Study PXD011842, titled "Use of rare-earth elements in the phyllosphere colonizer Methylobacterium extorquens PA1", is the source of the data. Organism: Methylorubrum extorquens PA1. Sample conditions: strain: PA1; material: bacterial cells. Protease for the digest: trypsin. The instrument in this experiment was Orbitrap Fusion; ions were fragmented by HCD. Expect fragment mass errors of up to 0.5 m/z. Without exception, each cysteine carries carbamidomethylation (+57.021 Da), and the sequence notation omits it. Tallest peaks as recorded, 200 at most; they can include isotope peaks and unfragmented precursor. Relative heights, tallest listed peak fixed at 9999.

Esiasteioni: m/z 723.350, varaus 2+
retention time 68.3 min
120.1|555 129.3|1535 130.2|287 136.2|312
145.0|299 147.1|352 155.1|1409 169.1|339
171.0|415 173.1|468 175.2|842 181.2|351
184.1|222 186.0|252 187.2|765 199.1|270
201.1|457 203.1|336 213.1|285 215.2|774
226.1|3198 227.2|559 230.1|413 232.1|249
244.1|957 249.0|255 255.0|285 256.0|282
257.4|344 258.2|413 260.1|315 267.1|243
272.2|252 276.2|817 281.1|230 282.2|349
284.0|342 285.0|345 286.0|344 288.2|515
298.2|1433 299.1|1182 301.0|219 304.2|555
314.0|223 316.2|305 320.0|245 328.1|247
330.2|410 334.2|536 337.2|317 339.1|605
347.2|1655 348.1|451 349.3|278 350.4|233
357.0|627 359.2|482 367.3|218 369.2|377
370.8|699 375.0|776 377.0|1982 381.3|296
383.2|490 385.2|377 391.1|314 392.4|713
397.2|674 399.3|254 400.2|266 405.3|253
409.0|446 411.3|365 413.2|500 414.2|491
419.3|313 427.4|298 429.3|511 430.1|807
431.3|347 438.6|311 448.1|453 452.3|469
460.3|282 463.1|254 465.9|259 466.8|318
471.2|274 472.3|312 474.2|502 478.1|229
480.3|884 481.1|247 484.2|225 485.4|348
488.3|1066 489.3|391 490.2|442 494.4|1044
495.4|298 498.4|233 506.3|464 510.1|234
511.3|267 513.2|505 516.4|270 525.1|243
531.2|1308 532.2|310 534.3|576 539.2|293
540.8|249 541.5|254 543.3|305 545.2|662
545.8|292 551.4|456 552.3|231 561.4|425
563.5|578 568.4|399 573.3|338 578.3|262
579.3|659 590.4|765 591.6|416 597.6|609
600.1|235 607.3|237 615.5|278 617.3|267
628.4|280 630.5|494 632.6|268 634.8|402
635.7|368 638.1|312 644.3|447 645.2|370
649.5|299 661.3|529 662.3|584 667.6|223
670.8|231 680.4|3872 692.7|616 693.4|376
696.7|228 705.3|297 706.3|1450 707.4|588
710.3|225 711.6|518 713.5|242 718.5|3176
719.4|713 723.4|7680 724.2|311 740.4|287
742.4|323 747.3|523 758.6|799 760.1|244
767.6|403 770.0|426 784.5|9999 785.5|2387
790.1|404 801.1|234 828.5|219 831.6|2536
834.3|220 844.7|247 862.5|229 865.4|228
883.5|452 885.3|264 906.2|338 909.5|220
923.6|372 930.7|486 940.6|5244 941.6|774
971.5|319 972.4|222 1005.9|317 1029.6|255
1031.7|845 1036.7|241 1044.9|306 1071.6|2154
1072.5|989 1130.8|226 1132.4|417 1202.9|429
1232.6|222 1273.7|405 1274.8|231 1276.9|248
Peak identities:
| m/z | ion |
|---|---|
| 120.1 | F immonium |
| 155.1 | b2-H2O |
| 173.1 | b2 |
| 175.2 | y1 |
| 226.1 | b3-H2O |
| 244.1 | b3 |
| 276.2 | y2 |
| 347.2 | a4 |
| 488.3 | b5-H2O |
| 489.3 | b5-H2O isotope |
| 506.3 | b5 |
| 644.3 | b7-H2O |
| 662.3 | b7 |
| 784.5 | y6 |
| 785.5 | y6 isotope |
| 883.5 | y7 |
| 940.6 | y8 |
| 941.6 | y8 isotope |
| 1071.6 | y9 |
| 1072.5 | y9 isotope |
| 1273.7 | y11 |
| 1274.8 | y11 isotope |
Top hit: ATAMMGVPTFYTR
How sure: 0.99
Modifications: none; Molecular formula: C64H100N16O18S2; Calculated monoisotopic mass: 1444.6843 Da; Explained intensity: 28%; Bond coverage: 8 of 12; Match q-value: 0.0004; Stretches of unproven order: A1-T2, P8-Y11